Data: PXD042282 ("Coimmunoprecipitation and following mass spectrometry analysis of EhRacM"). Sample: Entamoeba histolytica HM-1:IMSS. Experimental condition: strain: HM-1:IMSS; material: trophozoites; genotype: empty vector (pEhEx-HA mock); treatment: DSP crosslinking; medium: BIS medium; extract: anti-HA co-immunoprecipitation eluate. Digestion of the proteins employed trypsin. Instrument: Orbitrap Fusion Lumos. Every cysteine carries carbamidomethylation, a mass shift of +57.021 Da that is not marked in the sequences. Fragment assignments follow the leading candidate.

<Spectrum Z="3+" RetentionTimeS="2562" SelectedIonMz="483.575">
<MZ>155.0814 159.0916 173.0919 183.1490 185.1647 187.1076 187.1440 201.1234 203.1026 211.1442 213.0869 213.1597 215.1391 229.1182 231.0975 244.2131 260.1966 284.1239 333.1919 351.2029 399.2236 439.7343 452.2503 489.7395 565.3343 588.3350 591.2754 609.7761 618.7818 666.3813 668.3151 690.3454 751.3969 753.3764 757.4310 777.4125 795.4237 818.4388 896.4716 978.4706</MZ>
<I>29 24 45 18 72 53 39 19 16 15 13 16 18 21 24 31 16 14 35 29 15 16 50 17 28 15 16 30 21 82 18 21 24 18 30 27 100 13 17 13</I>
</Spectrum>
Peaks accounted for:
| m/z | ion |
|---|---|
| 333.1919 | y2 |
| 591.2754 | y4 |
| 690.3454 | y5 |
| 818.4388 | y6 |
| 978.4706 | y7 |
| 489.7395 | y7^2 |
| 618.7818 | y9^2 |
| 668.3151 | y10^2 |
| 213.1597 | b2 |
| 609.7761 | y9-H2O^2 |
| 185.1647 | a2 |
| 159.0916 | imm. W |
Candidate sequences:
1. IVEECKVEEWK: confident
Mods: only the fixed ones | Molecular formula: C64H101N15O21S | Theoretical neutral mass: 1447.7017 Da | Matched intensity: 26% | Bonds covered: 7 of 10 | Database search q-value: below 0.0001 | Organism: Entamoeba histolytica | Observed mass: 1447.703 Da | Order taken from the database: W10-K11
Further peaks fit a co-eluting peptide: ATETITGFK (2+), giving b2 173.0919, y3 351.2029, y4 452.2503, y5 565.3343, y6 666.3813, y7 795.4237, y8 896.4716